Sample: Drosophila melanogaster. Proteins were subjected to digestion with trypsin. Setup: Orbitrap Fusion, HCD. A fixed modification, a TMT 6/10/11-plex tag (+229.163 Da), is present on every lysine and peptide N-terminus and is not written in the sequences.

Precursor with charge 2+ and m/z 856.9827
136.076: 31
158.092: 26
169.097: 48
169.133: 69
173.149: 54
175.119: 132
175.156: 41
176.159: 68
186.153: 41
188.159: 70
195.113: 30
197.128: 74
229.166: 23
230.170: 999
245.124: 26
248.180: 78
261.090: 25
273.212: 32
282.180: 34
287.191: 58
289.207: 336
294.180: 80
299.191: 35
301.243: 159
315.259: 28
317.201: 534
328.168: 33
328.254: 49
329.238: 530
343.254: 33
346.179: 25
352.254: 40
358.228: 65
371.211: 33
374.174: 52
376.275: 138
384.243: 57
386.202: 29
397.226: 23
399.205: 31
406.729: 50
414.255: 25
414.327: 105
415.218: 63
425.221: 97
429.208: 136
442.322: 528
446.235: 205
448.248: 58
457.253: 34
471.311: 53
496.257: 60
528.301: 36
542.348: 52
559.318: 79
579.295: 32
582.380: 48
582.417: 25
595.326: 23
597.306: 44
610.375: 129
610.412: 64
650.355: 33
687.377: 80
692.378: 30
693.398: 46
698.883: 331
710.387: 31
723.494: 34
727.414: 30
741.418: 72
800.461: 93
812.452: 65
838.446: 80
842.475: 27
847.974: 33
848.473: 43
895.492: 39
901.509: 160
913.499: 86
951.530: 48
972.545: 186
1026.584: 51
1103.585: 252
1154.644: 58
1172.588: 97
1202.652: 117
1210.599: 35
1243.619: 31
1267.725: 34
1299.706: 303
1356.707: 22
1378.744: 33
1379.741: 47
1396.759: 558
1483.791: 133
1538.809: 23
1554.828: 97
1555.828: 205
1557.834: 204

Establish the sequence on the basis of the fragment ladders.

In neutral form, the 2+ precursor at m/z 856.9827 has a mass of 1711.951 Da.

The y ions, taken from the C-terminus, build up from water plus a proton (19.018):
y1 175.119: +156.101 = R
y? 446.235: +271.116 = a gap (could be D + R, in either order)
y? 559.318: +113.083 = L/I
y? 687.377: +128.059 = Q
y? 800.461: +113.084 = L/I
y? 901.509: +101.048 = T
y? 972.545: +71.036 = A
y? 1103.585: +131.040 = M
y? 1202.652: +99.067 = V
y? 1299.706: +97.054 = P
y? 1396.759: +97.053 = P
Interval from the last y ion to the full peptide (MH+): 316.20 = S with the terminal +229.16

Starting from a proton (1.007), the b series reads from the N-terminus:
b1 317.201: +316.194 = S with the terminal +229.16
b2 414.255: +97.054 = P
b4 610.375: +196.120 = a gap (could be P + V, in either order)
b5 741.418: +131.043 = M
b6 812.452: +71.034 = A
b7 913.499: +101.047 = T
b8 1026.584: +113.085 = L/I
b9 1154.644: +128.060 = Q
b10 1267.725: +113.081 = L/I

Reading, N- to C-terminus: SPPVMATLQL(271.116 Da)R (unresolved stretches are given as masses). Read L as L or I.

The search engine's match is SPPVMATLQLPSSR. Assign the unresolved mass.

Gap 271.116 -> PSS (271.117)
The peptide's calculated mass is 1711.949 Da.

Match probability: 0.99
Assigned peaks:
158.092 y(1)-NH3
169.133 internal PV-CO
175.119 y(1)
195.113 internal PP
197.128 internal PV
230.170 cleaved tag
245.124 y(2)-NH3
289.207 a(1)
294.180 internal PPV
317.201 b(1)
328.168 internal PVM
399.205 internal PVMA
414.255 b(2)
425.221 internal PPVM
429.208 y(4)-NH3
446.235 y(4)
496.257 internal PPVMA
559.318 y(5)
582.380 a(4)
597.306 internal PPVMAT
610.375 b(4)
650.355 y(12)^2
687.377 y(6)
698.883 y(13)^2
741.418 b(5)
800.461 y(7)
812.452 b(6)
847.974 prec-H2O^2
848.473 prec-NH3^2
895.492 b(7)-H2O
901.509 y(8)
913.499 b(7)
972.545 y(9)
1026.584 b(8)
1103.585 y(10)
1154.644 b(9)
1202.652 y(11)
1267.725 b(10)
1299.706 y(12)
1378.744 y(13)-H2O
1379.741 y(13)-NH3
1396.759 y(13)